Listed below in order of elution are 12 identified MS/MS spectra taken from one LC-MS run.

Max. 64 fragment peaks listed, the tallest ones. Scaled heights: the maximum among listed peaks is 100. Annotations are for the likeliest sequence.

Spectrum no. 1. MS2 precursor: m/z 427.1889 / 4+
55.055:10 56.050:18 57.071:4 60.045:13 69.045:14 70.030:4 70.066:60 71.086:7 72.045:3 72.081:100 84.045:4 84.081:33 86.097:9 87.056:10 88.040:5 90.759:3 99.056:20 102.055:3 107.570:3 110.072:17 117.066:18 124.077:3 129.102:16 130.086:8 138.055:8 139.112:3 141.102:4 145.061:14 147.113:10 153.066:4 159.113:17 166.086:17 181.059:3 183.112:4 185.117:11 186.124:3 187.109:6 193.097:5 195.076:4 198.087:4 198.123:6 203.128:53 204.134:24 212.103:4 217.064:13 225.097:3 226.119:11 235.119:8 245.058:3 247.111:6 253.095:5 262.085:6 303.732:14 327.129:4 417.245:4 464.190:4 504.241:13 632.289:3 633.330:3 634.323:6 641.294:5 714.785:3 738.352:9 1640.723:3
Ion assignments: 60.045 imm(S) | 70.066 imm(P) | 72.081 imm(V) | 84.045 imm(E-H2O) | 84.081 imm(K-NH3) | 87.056 imm(N) | 88.040 imm(D) | 102.055 imm(E) | 110.072 imm(H) | 117.066 a2 | 129.102 y1-H2O | 130.086 y1-NH3 | 145.061 b2 | 147.113 y1 | 186.124 y2-H2O | 187.109 y2-NH3 | 204.134 y2 | 212.103 int NP | 225.097 int DH-CO | 226.119 b3-H2O | 235.119 int HP | 247.111 int VM[Oxidation] | 253.095 int DH | 262.085 int M[Oxidation]N | 327.129 int PND | 464.190 int PNDH | 504.241 y6 | 641.294 y7 | 738.352 y8
Proposed sequence: GSVM[Oxidation]NPNDHPHGGGEGK (prob. 90%)

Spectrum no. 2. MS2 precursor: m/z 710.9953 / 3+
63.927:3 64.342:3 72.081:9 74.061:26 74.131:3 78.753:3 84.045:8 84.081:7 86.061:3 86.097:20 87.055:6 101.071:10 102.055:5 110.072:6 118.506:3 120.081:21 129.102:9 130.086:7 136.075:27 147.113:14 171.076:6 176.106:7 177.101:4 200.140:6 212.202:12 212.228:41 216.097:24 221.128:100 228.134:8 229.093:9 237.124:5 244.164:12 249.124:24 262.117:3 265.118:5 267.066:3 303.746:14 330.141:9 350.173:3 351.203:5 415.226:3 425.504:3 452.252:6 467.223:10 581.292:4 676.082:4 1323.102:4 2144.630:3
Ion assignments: 74.061 y1++ | 84.045 imm(E-H2O) | 84.081 imm(K-NH3) | 86.097 imm(L/I) | 87.055 imm(N) | 102.055 imm(E) | 110.072 imm(H) | 120.081 imm(F) | 129.102 y1-H2O | 130.086 y1-NH3 | 136.075 imm(Y) | 147.113 y1 | 176.106 y3++ | 200.140 int NI-CO | 216.097 int TN | 221.128 a2 | 228.134 int NI | 229.093 int NN | 237.124 int TY-CO | 249.124 b2 | 265.118 int TY | 330.141 int TNN | 350.173 b3 | 351.203 y3 | 452.252 y4 | 467.223 y9++ | 581.292 y5
Proposed sequence: TFTNNINTYEGGTHETGFK (prob. 90%)

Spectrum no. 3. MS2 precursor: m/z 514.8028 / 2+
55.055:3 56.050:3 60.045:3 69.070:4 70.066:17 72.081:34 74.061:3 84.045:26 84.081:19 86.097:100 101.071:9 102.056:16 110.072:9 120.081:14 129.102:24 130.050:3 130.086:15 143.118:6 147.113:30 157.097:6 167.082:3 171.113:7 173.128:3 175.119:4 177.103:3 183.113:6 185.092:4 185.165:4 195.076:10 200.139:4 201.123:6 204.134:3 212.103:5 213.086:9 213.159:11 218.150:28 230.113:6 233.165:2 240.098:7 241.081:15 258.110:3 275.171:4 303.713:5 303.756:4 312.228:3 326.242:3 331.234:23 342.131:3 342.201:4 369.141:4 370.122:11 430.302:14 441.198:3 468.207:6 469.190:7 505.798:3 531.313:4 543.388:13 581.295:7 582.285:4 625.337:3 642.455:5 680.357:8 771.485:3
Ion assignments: 72.081 imm(V) | 84.045 imm(E-H2O) | 84.081 imm(K-NH3) | 86.097 imm(L/I) | 101.071 a1 | 102.056 imm(E) | 129.102 y1-H2O | 130.086 y1-NH3 | 147.113 y1 | 185.165 int VL-CO | 200.139 y2-H2O | 201.123 y2-NH3 | 213.159 int VL | 218.150 y2 | 230.113 a2 | 240.098 b2-H2O | 241.081 b2-NH3 | 258.110 b2 | 312.228 int VLV | 326.242 int LVL | 331.234 y3 | 342.201 int EVL | 369.141 b3-H2O | 370.122 b3-NH3 | 430.302 y4 | 468.207 b4-H2O | 469.190 b4-NH3 | 505.798 precursor-H2O++ | 543.388 y5 | 581.295 b5-H2O | 642.455 y6 | 680.357 b6-H2O
Proposed sequence: QEEVLVLAK (prob. 99%)

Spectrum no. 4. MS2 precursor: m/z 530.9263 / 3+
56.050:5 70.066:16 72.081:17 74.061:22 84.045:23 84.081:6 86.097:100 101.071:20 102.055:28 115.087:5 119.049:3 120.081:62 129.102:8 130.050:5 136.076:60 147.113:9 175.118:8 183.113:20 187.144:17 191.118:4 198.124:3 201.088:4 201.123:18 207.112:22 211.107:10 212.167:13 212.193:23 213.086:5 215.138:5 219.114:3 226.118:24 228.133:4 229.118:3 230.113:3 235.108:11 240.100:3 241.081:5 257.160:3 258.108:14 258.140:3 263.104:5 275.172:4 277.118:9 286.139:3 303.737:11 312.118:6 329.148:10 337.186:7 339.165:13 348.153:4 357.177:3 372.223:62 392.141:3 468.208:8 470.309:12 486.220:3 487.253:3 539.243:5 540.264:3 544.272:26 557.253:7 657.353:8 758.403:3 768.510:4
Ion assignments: 70.066 imm(P) | 72.081 imm(V) | 74.061 y1++ | 84.045 imm(E-H2O) | 84.081 imm(K-NH3) | 86.097 imm(L/I) | 101.071 imm(Q) | 102.055 a1 | 120.081 imm(F) | 129.102 y1-H2O | 147.113 y1 | 187.144 int TL-CO | 191.118 int AF-CO | 198.124 int PQ-CO | 201.088 int EA | 201.123 a2 | 211.107 b2-H2O | 213.086 int DP | 215.138 int TL | 219.114 int AF | 226.118 int PQ | 228.133 int VQ | 229.118 b2 | 230.113 int QE-CO | 240.100 int QE-H2O | 257.160 y2-H2O | 258.108 int QE | 258.140 y2-NH3 | 275.172 y2 | 277.118 int FE | 286.139 int LGD | 329.148 int QEA | 339.165 b3-H2O | 348.153 int EAF | 357.177 b3 | 372.223 y3 | 468.208 b4-H2O | 486.220 b4 | 487.253 y4 | 539.243 b5-H2O | 544.272 y5 | 557.253 b5 | 657.353 y6 | 758.403 y7
Proposed sequence: EVQEAFETLGDPQK (prob. 99%)

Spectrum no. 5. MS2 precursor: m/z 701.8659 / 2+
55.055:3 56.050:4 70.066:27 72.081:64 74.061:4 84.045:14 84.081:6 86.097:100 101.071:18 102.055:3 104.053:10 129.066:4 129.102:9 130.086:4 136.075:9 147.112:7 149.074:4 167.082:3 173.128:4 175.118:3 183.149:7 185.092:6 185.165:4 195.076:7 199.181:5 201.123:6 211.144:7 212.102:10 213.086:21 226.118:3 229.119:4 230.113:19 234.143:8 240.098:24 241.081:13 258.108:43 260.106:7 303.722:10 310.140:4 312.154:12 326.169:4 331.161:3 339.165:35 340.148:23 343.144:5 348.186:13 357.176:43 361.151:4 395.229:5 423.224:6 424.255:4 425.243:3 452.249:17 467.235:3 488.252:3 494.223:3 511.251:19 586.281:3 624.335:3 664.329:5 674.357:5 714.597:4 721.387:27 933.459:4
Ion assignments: 70.066 imm(P) | 72.081 imm(V) | 84.045 imm(E-H2O) | 84.081 imm(K-NH3) | 86.097 imm(L/I) | 101.071 a1 | 102.055 imm(E) | 129.102 y1-H2O | 130.086 y1-NH3 | 136.075 imm(Y) | 147.112 y1 | 183.149 int LP-CO | 185.092 int PD-CO | 201.123 int EV-CO | 211.144 int LP | 213.086 int PD | 229.119 int EV | 230.113 a2 | 234.143 y2 | 240.098 b2-H2O | 241.081 b2-NH3 | 258.108 b2 | 310.140 int PDP | 326.169 int LPD | 331.161 y3-NH3 | 339.165 b3-H2O | 340.148 b3-NH3 | 348.186 y3 | 357.176 b3 | 423.224 int LPDP | 452.249 b4-H2O | 467.235 y8++ | 488.252 int PIYN | 494.223 y4-NH3 | 511.251 y4 | 586.281 int PDPIY | 624.335 y5 | 664.329 b6-H2O | 721.387 y6 | 933.459 y8
Proposed sequence: QEVLPDPIYNSK (prob. 99%)

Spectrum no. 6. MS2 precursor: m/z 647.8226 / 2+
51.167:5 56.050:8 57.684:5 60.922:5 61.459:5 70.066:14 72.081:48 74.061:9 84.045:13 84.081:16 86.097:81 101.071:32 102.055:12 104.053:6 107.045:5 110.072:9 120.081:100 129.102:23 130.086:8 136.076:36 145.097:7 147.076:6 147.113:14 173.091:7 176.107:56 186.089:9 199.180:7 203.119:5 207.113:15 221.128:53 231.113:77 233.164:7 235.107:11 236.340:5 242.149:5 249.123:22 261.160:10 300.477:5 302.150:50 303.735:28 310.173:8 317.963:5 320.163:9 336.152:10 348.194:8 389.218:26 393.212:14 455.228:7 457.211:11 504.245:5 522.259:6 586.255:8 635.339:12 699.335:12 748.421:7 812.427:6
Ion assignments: 74.061 imm(T) | 84.045 imm(E-H2O) | 84.081 imm(K-NH3) | 86.097 imm(L/I) | 102.055 imm(E) | 104.053 imm(M) | 120.081 imm(F) | 129.102 y1-H2O | 130.086 y1-NH3 | 136.076 imm(Y) | 145.097 int TA-CO | 147.113 y1 | 173.091 int TA | 207.113 int AY-CO | 221.128 a2 | 231.113 b2-H2O | 235.107 int AY | 249.123 b2 | 302.150 b3-H2O | 310.173 y2 | 320.163 b3 | 336.152 int TAY | 348.194 int AYL | 393.212 y3-CH4SO | 457.211 y3 | 522.259 y4-CH4SO | 586.255 y4 | 635.339 y5-CH4SO | 699.335 y5 | 748.421 y6-CH4SO | 812.427 y6
Proposed sequence: FTAYLIEM[Oxidation]YK (prob. 99%)

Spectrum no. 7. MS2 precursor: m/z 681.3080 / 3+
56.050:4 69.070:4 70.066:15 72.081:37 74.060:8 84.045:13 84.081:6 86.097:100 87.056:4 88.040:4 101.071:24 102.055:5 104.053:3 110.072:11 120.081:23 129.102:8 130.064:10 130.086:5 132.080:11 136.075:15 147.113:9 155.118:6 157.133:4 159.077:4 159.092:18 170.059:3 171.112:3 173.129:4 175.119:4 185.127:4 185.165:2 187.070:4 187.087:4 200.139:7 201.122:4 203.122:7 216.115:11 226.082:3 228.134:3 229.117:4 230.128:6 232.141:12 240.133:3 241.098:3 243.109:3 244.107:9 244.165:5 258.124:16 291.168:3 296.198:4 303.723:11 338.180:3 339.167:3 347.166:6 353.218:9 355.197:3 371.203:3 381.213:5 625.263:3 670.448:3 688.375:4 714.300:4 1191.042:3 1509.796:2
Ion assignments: 72.081 imm(V) | 84.045 imm(Q-NH3) | 86.097 imm(L/I) | 87.056 imm(N) | 88.040 imm(D) | 101.071 imm(Q) | 110.072 imm(H) | 120.081 imm(F) | 136.075 imm(Y) | 159.092 imm(W) | 175.119 y1 | 200.139 int NI-CO | 216.115 a2 | 228.134 int NI | 232.141 y2 | 243.109 int QN | 244.107 b2 | 347.166 y3 | 625.263 y5
Proposed sequence: GWQNIYGQSVHFYDDGR (prob. 85%)

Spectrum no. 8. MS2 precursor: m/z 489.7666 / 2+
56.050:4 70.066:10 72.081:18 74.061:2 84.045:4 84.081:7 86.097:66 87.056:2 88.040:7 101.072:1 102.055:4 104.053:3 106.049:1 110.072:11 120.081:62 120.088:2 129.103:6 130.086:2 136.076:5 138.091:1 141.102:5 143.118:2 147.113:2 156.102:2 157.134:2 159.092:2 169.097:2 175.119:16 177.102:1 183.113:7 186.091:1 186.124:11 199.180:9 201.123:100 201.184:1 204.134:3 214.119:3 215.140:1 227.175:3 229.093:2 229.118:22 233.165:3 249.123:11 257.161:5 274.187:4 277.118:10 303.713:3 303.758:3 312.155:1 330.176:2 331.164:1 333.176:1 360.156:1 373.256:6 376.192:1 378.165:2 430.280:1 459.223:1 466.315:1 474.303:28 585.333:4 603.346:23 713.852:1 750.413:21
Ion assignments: 72.081 imm(V) | 74.061 imm(T) | 84.045 imm(E-H2O) | 86.097 imm(L/I) | 88.040 a1 | 102.055 imm(E) | 120.081 imm(F) | 175.119 y1 | 201.123 a2 | 229.118 b2 | 249.123 int FE-CO | 257.161 y2-NH3 | 274.187 y2 | 277.118 int FE | 360.156 int FET-H2O | 373.256 y3 | 378.165 int FET | 474.303 y4 | 585.333 y5-H2O | 603.346 y5 | 750.413 y6
Proposed sequence: DLFETVVR (prob. 99%)

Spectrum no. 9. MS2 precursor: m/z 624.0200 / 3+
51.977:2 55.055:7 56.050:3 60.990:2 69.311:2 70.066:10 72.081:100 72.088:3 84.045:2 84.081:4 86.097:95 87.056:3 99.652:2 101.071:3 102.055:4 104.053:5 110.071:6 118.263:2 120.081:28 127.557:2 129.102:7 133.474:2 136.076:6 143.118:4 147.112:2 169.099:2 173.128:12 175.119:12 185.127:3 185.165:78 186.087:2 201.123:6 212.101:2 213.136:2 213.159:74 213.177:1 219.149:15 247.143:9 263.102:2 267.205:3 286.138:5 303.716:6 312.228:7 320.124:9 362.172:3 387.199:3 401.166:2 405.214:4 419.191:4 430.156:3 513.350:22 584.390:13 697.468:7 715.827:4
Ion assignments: 70.066 imm(P) | 72.081 imm(V) | 84.045 imm(E-H2O) | 84.081 imm(K-NH3) | 86.097 imm(L/I) | 87.056 imm(N) | 102.055 imm(E) | 120.081 imm(F) | 169.099 int AP | 175.119 y1 | 185.127 int AL | 185.165 a2 | 186.087 int NA | 213.159 b2 | 219.149 int VF-CO | 247.143 int VF | 263.102 int FD | 286.138 int DGI | 312.228 b3 | 320.124 int FDG | 362.172 int VFD | 401.166 int DGID | 419.191 int VFDG | 430.156 int DENA | 513.350 y4 | 584.390 y5 | 697.468 y6
Proposed sequence: VLVFDGIDENALAPLKR (prob. 90%)

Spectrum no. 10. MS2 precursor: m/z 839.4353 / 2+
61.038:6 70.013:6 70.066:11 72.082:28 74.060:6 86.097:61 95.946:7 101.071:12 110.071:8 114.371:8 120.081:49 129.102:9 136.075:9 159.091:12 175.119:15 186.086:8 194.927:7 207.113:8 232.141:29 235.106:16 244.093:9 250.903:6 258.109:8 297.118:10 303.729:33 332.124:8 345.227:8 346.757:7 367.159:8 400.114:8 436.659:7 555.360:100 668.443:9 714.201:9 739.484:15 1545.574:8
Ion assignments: 70.066 imm(P) | 86.097 imm(L/I) | 101.071 imm(Q) | 120.081 imm(F) | 175.119 y1 | 186.086 int QG | 207.113 a2 | 232.141 y2 | 235.106 b2 | 244.093 int DQ | 258.109 int QE | 332.124 b3-H2O | 345.227 y3 | 555.360 y5 | 668.443 y6 | 739.484 y7
Proposed sequence: FSDQGQEFAIPLLGR (prob. 99%)

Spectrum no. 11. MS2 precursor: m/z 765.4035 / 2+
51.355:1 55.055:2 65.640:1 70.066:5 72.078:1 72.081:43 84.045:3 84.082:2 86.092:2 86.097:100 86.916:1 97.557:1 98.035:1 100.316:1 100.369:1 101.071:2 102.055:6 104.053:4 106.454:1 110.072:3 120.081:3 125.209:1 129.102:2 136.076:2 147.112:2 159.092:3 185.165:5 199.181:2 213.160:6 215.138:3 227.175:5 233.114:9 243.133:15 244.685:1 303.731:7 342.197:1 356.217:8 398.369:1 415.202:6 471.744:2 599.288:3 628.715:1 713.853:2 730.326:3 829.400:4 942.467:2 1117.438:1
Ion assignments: 72.081 imm(V) | 84.045 imm(E-H2O) | 86.097 imm(L/I) | 101.071 imm(Q) | 102.055 imm(E) | 104.053 imm(M) | 185.165 int VI-CO | 199.181 int IL-CO | 213.160 int VI | 215.138 int LE-CO | 227.175 int IL | 233.114 y2 | 243.133 int LE | 356.217 int ILE | 415.202 b8++ | 471.744 b9++ | 599.288 b6 | 730.326 b7 | 829.400 b8 | 942.467 b9
Proposed sequence: RGDAAQMVILELVD (prob. 90%)

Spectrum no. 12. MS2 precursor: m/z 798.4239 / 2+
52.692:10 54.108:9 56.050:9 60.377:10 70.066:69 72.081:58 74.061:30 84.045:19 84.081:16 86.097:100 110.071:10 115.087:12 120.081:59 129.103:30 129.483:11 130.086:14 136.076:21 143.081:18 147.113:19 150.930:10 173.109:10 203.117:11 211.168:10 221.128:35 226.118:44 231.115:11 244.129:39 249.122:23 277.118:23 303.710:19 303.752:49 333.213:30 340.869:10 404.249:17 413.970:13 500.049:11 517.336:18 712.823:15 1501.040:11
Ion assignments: 72.081 imm(V) | 74.061 imm(T) | 84.045 imm(E-H2O) | 84.081 imm(K-NH3) | 86.097 imm(L/I) | 115.087 a2 | 120.081 imm(F) | 129.103 y1-H2O | 130.086 y1-NH3 | 143.081 b2 | 147.113 y1 | 221.128 int TF-CO | 226.118 b3-H2O | 231.115 int VM | 244.129 b3 | 249.122 int TF | 277.118 int FE | 333.213 y3 | 404.249 y4 | 517.336 y5
Proposed sequence: AATFEVMDTILASVK (prob. 90%)

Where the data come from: The analysed material came from Fructobacillus tropaeoli. The study examines how the lactic acid bacterium Fructobacillus tropaeoli CRL 2034 makes selenoproteins. Cells were grown with 0 or 5 ppm selenium, and their cell-free extracts were separated by size-exclusion chromatography with selenium detection by ICP-MS. The main selenium peak was then digested and analysed by shotgun proteomics. Sample details: strain: CRL 2034; material: cell-free extract; medium: MRSf; time: 24 h growth; extract: size-exclusion chromatography selenium peak fraction, trypsin digest. Proteins were digested with trypsin. Tandem mass spectra were obtained on Q Exactive HF by means of HCD fragmentation.